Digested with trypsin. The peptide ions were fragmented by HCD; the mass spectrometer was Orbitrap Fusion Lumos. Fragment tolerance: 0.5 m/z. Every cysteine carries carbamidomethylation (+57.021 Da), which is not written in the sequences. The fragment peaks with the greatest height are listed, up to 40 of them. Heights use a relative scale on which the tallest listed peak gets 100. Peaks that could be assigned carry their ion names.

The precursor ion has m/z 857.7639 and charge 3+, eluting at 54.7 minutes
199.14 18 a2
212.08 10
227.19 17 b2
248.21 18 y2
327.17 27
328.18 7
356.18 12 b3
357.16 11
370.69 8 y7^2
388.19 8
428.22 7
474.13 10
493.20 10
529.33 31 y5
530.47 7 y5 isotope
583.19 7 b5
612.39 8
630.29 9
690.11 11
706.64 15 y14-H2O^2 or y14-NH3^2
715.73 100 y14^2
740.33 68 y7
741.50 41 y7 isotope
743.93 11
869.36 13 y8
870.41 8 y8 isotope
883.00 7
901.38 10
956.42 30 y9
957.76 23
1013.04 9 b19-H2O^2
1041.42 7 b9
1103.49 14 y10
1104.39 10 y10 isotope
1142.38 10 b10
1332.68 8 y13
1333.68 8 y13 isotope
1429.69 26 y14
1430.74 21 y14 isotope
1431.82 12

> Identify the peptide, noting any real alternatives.
- LLELNCLQGTPGGDFSEPNPALTK (0.99)

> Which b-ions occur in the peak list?
b2, b3, b5, b9 and b10.